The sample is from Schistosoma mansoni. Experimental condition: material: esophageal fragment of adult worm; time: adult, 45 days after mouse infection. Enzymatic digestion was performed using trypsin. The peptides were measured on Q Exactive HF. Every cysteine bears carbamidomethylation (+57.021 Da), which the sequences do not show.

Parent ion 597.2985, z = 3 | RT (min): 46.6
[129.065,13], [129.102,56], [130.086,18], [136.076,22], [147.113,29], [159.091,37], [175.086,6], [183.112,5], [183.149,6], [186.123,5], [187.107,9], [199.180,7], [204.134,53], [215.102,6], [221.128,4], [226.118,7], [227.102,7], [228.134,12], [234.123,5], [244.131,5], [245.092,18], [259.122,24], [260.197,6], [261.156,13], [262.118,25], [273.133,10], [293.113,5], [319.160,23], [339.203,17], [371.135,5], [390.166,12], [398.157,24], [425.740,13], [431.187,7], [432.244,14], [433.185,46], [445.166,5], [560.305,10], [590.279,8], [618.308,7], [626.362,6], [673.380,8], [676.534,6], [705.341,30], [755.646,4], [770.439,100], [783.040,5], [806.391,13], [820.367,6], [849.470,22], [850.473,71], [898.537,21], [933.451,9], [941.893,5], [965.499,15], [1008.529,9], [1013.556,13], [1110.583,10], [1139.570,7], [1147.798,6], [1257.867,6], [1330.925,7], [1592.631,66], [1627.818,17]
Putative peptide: FNWSQNDKPIQIDGK
Assignment confidence: 0.99
Mass error: -3.3 ppm
Order not shown by the fragments: F1-N2, W3-N6
Fragment matches: [(129.102, "y1-H2O"), (130.086, "y1-NH3"), (147.113, "y1"), (159.091, "imm W"), (186.123, "y2-H2O"), (187.107, "y2-NH3"), (204.134, "y2"), (234.123, "a2"), (245.092, "b2-NH3"), (262.118, "b2"), (319.160, "y3"), (339.203, "int(PIQ)"), (432.244, "y4"), (445.166, "int(SQND)"), (560.305, "y5"), (673.380, "y6"), (770.439, "y7"), (898.537, "y8"), (1013.556, "y9"), (1110.583, "y10-NH3")]